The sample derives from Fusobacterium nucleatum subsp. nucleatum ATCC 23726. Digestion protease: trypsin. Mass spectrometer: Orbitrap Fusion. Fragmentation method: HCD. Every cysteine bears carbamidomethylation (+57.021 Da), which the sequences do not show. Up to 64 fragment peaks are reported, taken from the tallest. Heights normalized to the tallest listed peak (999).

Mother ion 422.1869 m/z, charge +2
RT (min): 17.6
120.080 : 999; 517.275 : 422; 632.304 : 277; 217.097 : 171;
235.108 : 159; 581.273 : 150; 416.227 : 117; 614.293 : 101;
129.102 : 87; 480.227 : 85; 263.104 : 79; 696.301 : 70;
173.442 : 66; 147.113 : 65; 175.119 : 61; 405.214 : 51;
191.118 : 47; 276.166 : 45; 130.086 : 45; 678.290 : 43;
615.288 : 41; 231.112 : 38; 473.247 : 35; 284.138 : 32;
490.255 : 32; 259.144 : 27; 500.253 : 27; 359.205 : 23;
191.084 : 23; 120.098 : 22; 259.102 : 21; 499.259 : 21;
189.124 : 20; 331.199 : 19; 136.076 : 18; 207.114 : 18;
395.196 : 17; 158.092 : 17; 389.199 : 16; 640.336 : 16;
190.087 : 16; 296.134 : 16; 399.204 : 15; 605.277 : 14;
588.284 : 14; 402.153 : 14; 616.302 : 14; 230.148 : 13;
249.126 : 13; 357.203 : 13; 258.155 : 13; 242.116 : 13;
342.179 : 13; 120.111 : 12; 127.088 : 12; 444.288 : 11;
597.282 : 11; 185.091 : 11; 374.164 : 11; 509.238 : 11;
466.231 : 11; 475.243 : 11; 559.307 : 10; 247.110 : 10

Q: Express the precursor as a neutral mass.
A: First m/z − 1.00728, then × 2: 842.359 Da.

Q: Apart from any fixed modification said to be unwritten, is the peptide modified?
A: Yes. Modification entry: oxidation on M5.

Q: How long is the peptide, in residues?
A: Number of residues: 7.

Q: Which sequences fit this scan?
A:
* FDTGM[Oxidation]TR, 99%

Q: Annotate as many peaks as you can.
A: y(1)+ at 175.119, y(2)+ at 276.166, y(4)+ at 480.227, y(5)+ at 581.273, y(6)+ at 696.301, b(2)+ at 263.104, y(1)-NH3+ at 158.092, y(2)-H2O+ at 258.155, y(2)-NH3+ at 259.144, y(3)-CH4SO+ at 359.205, y(4)-CH4SO+ at 416.227, y(5)-CH4SO+ at 517.275, y(6)-CH4SO+ at 632.304, y(6)-H2O+ at 678.290, a(2)+ at 235.108, immonium F at 120.080